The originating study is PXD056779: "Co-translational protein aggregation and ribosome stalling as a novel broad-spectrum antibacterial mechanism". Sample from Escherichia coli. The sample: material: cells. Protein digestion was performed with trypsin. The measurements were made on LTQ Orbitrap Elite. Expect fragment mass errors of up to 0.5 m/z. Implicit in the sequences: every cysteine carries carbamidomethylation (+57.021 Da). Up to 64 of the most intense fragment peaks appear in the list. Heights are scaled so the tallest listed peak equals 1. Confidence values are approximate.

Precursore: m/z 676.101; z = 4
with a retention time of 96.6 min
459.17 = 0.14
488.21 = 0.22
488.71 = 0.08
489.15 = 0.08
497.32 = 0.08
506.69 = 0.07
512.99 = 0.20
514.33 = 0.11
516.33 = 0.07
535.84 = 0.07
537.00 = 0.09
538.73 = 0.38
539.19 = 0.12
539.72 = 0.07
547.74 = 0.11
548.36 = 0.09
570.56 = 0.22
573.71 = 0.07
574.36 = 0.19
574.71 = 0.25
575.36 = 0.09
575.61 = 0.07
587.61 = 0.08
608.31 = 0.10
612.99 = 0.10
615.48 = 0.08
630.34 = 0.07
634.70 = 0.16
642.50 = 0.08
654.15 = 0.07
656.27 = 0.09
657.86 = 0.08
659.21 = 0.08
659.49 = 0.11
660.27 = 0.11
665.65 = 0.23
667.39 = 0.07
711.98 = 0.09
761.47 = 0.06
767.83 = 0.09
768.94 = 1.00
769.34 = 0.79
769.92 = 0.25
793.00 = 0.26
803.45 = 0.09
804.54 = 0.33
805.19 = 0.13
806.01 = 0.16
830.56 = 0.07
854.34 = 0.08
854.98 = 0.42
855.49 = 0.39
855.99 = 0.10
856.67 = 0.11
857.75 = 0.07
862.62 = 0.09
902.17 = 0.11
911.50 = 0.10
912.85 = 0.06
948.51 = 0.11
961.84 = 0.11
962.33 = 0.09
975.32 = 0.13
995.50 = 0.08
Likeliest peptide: M(ox)FQQEVTITAPN(deam)GLHTRPAAQFVK
Reliability: low
Close rivals: M(ox)FQQEVTITAPNGLHTRPAAQ(deam)FVK, very low
Identified fragments, taking the likeliest candidate: y14^2+ = 768.94, y16^2+ = 854.98, y15^2+ = 804.54, y17^2+ = 911.50, y18^2+ or b17-18^2+ = 962.33